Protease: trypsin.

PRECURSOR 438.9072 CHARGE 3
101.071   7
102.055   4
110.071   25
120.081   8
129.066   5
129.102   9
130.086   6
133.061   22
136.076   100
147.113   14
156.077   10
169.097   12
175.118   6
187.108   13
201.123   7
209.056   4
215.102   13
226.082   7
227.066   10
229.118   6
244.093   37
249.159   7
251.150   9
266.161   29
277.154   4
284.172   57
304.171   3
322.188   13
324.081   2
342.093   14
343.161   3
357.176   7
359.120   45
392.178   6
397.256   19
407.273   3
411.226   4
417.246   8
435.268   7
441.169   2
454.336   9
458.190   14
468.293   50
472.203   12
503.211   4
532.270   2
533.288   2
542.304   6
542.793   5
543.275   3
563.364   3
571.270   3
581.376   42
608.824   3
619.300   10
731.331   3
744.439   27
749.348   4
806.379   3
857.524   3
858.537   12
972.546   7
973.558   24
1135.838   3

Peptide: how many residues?
It has 11 residues.

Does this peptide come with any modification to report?
Negative.

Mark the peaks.
y1 +K 147.113
y2 +H 284.172
y3 +I 397.256
y4 +A 468.293
y5 +L 581.376
y6 +Y 744.439
y7 +L 857.524
y8 +D 972.546
b2 +VD 215.102
b3 +Q 343.161
b4 +D 458.190
b5 +L 571.270
y1-18 129.102
y1-17 130.086
y2-18 266.161
a2 187.108
a5 543.275
int(DL-28) 201.123
int(DL) 229.118
int(DQ) 244.093
int(LY-28) 249.159
int(IH) 251.150
int(LY) 277.154
int(AIH) 322.188
int(QDL) 357.176
int(DQD) 359.120
int(DLY) 392.178
int(LAIH) 435.268
int(DQDL) 472.203
Imm-Q 101.071
Imm-H 110.071
Imm-Y 136.076

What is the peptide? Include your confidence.
VDQDLYLAIHK (high)

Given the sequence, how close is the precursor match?
Theoretical m/z 438.9066; mass error +1.4 ppm.

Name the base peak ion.
The peak at m/z 136.076 belongs to Imm-Y, i.e. the immonium ion of tyrosine.

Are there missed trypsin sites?
Zero missed sites.